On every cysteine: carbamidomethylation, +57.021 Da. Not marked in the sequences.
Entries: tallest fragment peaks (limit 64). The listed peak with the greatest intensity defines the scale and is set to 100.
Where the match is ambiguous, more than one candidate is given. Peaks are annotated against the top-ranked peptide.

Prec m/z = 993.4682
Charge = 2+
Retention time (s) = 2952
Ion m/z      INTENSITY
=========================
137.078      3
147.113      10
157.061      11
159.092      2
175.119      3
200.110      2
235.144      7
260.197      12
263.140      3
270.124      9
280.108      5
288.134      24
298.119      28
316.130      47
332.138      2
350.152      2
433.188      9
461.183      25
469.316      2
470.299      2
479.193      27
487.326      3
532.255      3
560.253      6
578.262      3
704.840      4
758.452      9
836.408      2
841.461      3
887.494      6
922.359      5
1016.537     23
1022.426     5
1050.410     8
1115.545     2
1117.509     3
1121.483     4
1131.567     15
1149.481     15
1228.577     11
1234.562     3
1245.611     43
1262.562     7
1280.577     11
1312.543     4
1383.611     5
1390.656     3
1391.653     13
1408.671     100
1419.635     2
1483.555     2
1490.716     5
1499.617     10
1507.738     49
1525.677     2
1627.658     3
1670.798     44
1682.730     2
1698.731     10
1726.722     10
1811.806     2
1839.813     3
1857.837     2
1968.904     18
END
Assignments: [(1408.671, "y11"), (1507.738, "y12"), (316.130, "b2"), (1670.798, "y13"), (1245.611, "y10"), (298.119, "b2-H2O"), (479.193, "b3"), (461.183, "b3-H2O"), (288.134, "a2"), (1016.537, "y8"), (1131.567, "y9"), (1391.653, "y11-NH3"), (260.197, "y2"), (1228.577, "y10-NH3"), (147.113, "y1"), (1698.731, "a13"), (1726.722, "b13"), (1499.617, "b11"), (758.452, "y6"), (235.144, "int YV-CO"), (560.253, "b4-H2O"), (887.494, "y7"), (1490.716, "y12-NH3"), (704.840, "y11^2+"), (263.140, "int YV"), (487.326, "y4"), (1627.658, "b12"), (1839.813, "b14"), (578.262, "b4"), (1390.656, "y11-H2O"), (159.092, "W immonium"), (470.299, "y4-NH3"), (350.152, "int WY"), (469.316, "y4-H2O")]
Proposed sequence: EWYVYNDEERDQVLK (confidence 99%)
Modifications: none | Error: +2.6 ppm | Share of listed intensity explained: 78% | Backbone bonds with an ion: 12 of 14 | Order not fixed by the main ion series: E1-W2, R10-D11

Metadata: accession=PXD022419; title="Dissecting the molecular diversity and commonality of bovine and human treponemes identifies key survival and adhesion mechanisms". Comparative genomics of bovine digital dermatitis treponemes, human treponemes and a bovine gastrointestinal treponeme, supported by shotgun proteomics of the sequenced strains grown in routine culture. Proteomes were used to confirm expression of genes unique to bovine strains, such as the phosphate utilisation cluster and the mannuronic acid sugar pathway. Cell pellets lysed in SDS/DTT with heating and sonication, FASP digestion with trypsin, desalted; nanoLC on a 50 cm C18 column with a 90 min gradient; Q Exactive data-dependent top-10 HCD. Enzymatic digestion was performed using trypsin. The mass spectrometer used for acquisition was Q Exactive.